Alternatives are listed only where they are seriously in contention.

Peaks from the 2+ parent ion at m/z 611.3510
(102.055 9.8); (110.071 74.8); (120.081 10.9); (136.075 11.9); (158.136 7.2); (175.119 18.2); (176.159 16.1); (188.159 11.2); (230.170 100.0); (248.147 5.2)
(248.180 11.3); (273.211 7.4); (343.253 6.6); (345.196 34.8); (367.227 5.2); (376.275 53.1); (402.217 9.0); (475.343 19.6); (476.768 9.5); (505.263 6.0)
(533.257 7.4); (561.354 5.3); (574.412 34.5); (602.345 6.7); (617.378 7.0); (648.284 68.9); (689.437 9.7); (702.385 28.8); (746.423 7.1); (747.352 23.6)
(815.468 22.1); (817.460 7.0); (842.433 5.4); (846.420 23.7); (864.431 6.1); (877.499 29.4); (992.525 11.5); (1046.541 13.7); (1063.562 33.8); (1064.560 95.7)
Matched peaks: 376.275 is y1+ | 475.343 is y2+ | 574.412 is y3+ | 689.437 is y4+ | 877.499 is y6+ | 345.196 is b1+ | 402.217 is b2+ | 533.257 is b3+ | 648.284 is b4+ | 747.352 is b5+ | 846.420 is b6+ | 505.263 is a3+ | 602.345 is precursor-H2O++ | 230.170 is whole tag
ID: [TMT6plex]-DGMDVVK[TMT6plex]
Reliability: 99%
PTMs: a TMT 6/10/11-plex tag on the N-terminus and a TMT 6/10/11-plex tag on K7
Precursor mass error: +2.8 ppm
Share of listed intensity explained: 49%
Bonds covered: 6 of 6
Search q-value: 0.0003
Protein's organism: Nematostella vectensis

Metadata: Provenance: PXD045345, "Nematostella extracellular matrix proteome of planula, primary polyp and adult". Sample from Nematostella vectensis. Conditions of this sample: material: decellularized mesoglea (extracellular matrix). Protease used: trypsin. These spectra were measured on Q Exactive.